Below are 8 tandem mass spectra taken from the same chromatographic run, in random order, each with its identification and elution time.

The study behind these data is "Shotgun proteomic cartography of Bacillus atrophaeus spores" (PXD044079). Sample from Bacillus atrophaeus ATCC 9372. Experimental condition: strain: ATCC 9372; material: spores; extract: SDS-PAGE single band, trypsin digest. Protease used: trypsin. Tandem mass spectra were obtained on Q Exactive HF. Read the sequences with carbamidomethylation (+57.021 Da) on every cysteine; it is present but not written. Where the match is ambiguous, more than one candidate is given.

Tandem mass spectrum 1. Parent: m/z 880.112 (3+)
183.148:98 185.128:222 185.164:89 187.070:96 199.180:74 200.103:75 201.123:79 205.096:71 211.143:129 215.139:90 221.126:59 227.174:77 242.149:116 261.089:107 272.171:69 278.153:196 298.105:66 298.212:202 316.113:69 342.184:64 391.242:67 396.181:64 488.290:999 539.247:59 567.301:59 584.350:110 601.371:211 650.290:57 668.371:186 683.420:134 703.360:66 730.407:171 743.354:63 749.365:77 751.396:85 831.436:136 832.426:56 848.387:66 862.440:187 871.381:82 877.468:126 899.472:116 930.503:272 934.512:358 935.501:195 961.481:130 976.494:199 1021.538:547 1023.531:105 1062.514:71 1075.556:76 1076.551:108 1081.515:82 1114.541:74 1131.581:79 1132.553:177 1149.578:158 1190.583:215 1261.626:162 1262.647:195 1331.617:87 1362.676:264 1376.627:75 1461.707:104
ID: ALAQGQVYVMEGELQSGFELPLMK (0.99)
Ions assigned: 183.148 internal LP-CO, 185.128 b2+, 187.070 internal EG, 200.103 internal AQ, 205.096 internal GF, 211.143 internal LP, 242.149 internal LQ, 261.089 internal ME, 278.153 y2+, 298.105 internal EGE-H2O, 316.113 internal EGE, 342.184 internal PLM, 391.242 y3+, 488.290 y4+, 584.350 y5-NH3+, 601.371 y5+, 668.371 b7+, 730.407 y6+, 831.436 b8+, 930.503 b9+, 934.512 y8+, 1021.538 y9+, 1131.581 y10-H2O+, 1132.553 y10-NH3+, 1149.578 y10+, 1190.583 b11+
tR = 118.4 min

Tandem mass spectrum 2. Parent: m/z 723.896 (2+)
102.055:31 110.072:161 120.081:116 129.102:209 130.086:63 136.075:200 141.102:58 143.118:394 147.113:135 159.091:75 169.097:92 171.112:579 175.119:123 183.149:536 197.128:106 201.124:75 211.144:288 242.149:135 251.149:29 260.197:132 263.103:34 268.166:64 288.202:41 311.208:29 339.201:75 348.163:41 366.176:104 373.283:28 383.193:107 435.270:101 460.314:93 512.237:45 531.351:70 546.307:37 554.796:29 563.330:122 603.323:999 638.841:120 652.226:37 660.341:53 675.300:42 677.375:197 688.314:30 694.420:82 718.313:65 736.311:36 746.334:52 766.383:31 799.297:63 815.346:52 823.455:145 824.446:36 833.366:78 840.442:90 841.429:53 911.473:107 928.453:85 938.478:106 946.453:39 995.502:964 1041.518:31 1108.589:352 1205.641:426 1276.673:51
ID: GLAPLGDEYASILK (0.99)
Ions assigned: 102.055 imm(E), 129.102 y1-H2O+, 130.086 y1-NH3+, 136.075 imm(Y), 141.102 internal AP-CO, 143.118 a2+, 147.113 y1+, 169.097 internal AP, 171.112 b2+, 183.149 internal PL-CO, 201.124 internal SI, 211.144 internal PL, 242.149 b3+, 260.197 y2+, 268.166 internal PLG, 311.208 a4+, 339.201 b4+, 373.283 y3+, 383.193 internal PLGD, 460.314 y4+, 512.237 internal PLGDE, 531.351 y5+, 554.796 y10++, 603.323 y11++, 638.841 y12++, 675.300 internal PLGDEY, 694.420 y6+, 823.455 y7+, 938.478 y8+, 995.502 y9+, 1108.589 y10+, 1205.641 y11+, 1276.673 y12+
tR = 108.2 min

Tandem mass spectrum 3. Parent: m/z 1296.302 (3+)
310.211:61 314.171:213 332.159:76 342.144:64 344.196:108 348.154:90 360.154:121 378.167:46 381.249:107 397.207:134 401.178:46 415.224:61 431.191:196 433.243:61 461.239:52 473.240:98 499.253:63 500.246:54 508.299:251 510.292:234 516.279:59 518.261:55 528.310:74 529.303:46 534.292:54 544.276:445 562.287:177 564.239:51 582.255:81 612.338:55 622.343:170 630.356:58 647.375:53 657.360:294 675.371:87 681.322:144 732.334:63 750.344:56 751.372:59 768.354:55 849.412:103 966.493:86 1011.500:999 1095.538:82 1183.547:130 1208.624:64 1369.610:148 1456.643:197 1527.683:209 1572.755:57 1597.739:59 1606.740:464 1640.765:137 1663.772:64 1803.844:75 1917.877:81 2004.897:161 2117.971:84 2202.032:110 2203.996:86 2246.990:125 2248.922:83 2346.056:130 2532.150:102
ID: LAEFTIPAYSYVSVVELSNYLASGEGDPYENPHVR (0.99)
Ions assigned: 314.171 b3+, 332.159 internal PAY, 348.154 internal AEF, 360.154 internal EFT-H2O, 378.167 internal EFT, 433.243 a4+, 461.239 b4+, 508.299 y4+, 534.292 a5+, 544.276 b5-H2O+, 562.287 b5+, 582.255 internal PAYSY, 622.343 y5+, 647.375 a6+, 657.360 b6-H2O+, 675.371 b6+, 681.322 internal PAYSYV, 1011.500 y8+, 1183.547 y10+, 1369.610 y12+, 1456.643 y13+, 1527.683 y14+, 1597.739 y29-H2O++, 1640.765 y15+, 1803.844 y16+, 1917.877 y17+, 2004.897 y18+, 2117.971 y19+
tR = 121.1 min

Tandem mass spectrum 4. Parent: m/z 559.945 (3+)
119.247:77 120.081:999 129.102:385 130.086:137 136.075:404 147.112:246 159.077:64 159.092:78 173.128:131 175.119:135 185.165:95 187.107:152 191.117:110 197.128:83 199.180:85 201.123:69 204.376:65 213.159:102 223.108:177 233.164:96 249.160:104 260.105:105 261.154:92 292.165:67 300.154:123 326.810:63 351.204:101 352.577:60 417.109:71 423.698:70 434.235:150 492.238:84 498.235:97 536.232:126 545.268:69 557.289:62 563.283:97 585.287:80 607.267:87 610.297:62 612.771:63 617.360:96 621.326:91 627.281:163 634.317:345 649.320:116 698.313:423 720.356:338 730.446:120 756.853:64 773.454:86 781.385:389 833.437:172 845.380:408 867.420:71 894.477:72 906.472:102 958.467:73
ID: YKEDIALFAEM[+15.9949]GFK (0.99)
Ions assigned: 120.081 imm(F), 129.102 y1-H2O+, 130.086 y1-NH3+, 136.075 imm(Y), 147.112 y1+, 260.105 b4-NH3++, 292.165 b2+, 300.154 internal DIA, 351.204 y3+, 434.235 y4-CH4SO+, 498.235 y4+, 536.232 b4+, 563.283 y10-NH3++, 621.326 a5+, 627.281 y5+, 634.317 y6-CH4SO+, 649.320 b5+, 698.313 y6+, 720.356 b6+, 781.385 y7-CH4SO+, 833.437 b7+, 845.380 y7+, 958.467 y8+
tR = 92.8 min

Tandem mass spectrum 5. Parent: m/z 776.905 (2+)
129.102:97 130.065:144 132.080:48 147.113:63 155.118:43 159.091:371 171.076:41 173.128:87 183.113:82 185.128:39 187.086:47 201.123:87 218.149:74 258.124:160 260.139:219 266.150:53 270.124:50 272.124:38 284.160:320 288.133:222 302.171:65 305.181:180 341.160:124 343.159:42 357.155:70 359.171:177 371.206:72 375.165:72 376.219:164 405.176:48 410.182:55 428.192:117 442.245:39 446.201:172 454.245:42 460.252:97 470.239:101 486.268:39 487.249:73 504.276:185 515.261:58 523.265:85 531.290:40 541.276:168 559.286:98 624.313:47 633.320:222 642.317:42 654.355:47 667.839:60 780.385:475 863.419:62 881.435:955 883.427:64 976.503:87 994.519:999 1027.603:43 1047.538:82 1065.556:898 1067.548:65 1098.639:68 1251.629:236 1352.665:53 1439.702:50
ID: LSTWALTFEQASAK (0.99)
Ions assigned: 129.102 y1-H2O+, 147.113 y1+, 159.091 imm(W), 173.128 a2+, 183.113 b2-H2O+, 185.128 internal AL, 201.123 b2+, 218.149 y2+, 258.124 internal WA, 260.139 internal TW-CO, 270.124 internal TW-H2O, 284.160 b3-H2O+, 288.133 internal TW, 302.171 b3+, 305.181 y3+, 341.160 internal TWA-H2O, 357.155 internal STW-H2O, 359.171 internal TWA, 371.206 internal WAL, 375.165 internal STW, 376.219 y4+, 405.176 internal FEQ, 446.201 internal STWA, 470.239 b4-H2O+, 486.268 y5-H2O+, 487.249 y5-NH3+, 504.276 y5+, 531.290 a5+, 541.276 b5-H2O+, 559.286 b5+, 633.320 y6+, 654.355 b6-H2O+, 667.839 y12-H2O++, 780.385 y7+, 863.419 y8-H2O+, 881.435 y8+, 976.503 y9-H2O+, 994.519 y9+, 1047.538 y10-H2O+, 1065.556 y10+, 1251.629 y11+, 1439.702 y13+
tR = 102.4 min

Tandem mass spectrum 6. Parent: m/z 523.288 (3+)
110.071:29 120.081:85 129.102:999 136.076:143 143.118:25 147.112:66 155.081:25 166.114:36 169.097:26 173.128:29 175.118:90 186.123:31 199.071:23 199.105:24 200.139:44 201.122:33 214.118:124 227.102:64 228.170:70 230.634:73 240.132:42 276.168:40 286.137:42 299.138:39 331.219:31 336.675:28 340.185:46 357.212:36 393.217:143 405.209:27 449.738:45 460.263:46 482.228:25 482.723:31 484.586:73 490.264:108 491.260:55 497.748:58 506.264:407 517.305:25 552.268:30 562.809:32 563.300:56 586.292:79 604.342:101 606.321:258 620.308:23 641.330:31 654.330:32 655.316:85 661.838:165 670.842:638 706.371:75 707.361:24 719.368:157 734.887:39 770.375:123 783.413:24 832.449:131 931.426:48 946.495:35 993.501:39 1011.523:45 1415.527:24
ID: VKESIPELPDERR (0.99)
Ions assigned: 166.114 y2++, 173.128 internal SI-CO, 175.118 y1+, 199.105 internal PE-CO, 201.122 internal SI, 227.102 internal PE, 228.170 b2+, 230.634 y3++, 331.219 y2+, 336.675 y5++, 340.185 b3-NH3+, 357.212 b3+, 393.217 y6++, 460.263 y3+, 490.264 y12+++, 497.748 y8-NH3++, 506.264 y8++, 552.268 internal PELPD, 562.809 y9++, 606.321 y10++, 654.330 y5-H2O+, 655.316 y5-NH3+, 661.838 y11-H2O++, 670.842 y11++, 734.887 y12++, 993.501 y8-H2O+, 1011.523 y8+
tR = 48.1 min

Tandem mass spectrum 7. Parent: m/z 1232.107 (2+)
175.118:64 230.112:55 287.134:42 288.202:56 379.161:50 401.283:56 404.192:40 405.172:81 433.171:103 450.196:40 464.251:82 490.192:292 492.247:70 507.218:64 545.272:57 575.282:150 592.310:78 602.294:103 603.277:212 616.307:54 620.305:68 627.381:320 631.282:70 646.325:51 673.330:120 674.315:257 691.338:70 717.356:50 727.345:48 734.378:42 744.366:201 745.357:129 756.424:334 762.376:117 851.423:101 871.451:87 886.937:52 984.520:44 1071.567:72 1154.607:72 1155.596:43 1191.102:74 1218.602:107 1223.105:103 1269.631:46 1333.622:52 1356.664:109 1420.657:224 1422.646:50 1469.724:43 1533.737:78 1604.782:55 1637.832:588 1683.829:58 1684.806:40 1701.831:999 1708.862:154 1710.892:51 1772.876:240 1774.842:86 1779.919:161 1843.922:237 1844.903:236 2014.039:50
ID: QTGYGIAAPALSDM[+15.9949]SLDEPEIIR (0.99)
Ions assigned: 175.118 y1+, 230.112 b2+, 287.134 b3+, 288.202 y2+, 379.161 internal TGYG, 401.283 y3+, 433.171 b4-NH3+, 450.196 b4+, 490.192 b5-NH3+, 507.218 b5+, 592.310 a6+, 602.294 b6-H2O+, 603.277 b6-NH3+, 620.305 b6+, 627.381 y5+, 673.330 b7-H2O+, 674.315 b7-NH3+, 691.338 b7+, 734.378 a8+, 744.366 b8-H2O+, 745.357 b8-NH3+, 756.424 y6+, 762.376 b8+, 851.423 y15++, 871.451 y7+, 886.937 y16++, 1071.567 y9+, 1154.607 y10-CH4SO+, 1218.602 y10+, 1223.105 precursor-H2O++, 1269.631 y11-CH4SO+, 1333.622 y11+, 1356.664 y12-CH4SO+, 1420.657 y12+, 1533.737 y13+, 1604.782 y14+, 1637.832 y15-CH4SO+, 1683.829 y15-H2O+, 1684.806 y15-NH3+, 1701.831 y15+, 1708.862 y16-CH4SO+, 1772.876 y16+, 1779.919 y17-CH4SO+, 1843.922 y17+
tR = 109.2 min

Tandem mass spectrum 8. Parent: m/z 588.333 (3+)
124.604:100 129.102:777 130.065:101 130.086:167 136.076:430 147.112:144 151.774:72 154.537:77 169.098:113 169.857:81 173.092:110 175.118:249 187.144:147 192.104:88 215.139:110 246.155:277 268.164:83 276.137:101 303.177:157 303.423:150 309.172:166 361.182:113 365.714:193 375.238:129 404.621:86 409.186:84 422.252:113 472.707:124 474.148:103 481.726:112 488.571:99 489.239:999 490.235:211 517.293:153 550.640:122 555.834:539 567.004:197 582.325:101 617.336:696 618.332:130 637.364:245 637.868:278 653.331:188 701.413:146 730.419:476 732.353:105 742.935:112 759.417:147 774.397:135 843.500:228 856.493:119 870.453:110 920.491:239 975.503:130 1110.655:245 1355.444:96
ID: LTM[+15.9949]KYPAVILKGEGAR (0.99)
Ions assigned: 136.076 imm(Y), 169.098 internal PA, 175.118 y1+, 187.144 a2+, 215.139 b2+, 246.155 y2+, 268.164 internal PAV, 276.137 internal M[+15.9949]K, 303.177 y3+, 309.172 y6++, 365.714 y7++, 422.252 y8++, 489.239 y5+, 517.293 b9++, 550.640 y15+++, 555.834 y11++, 567.004 precursor-CH4SO+++, 582.325 precursor-H2O+++, 617.336 y6+, 637.364 y12++, 637.868 y12++ 13C, 653.331 b5+, 701.413 y13++, 730.419 y7+, 759.417 b14++, 843.500 y8+, 856.493 b8-CH4SO+, 920.491 b8+, 1110.655 y11+
tR = 51.8 min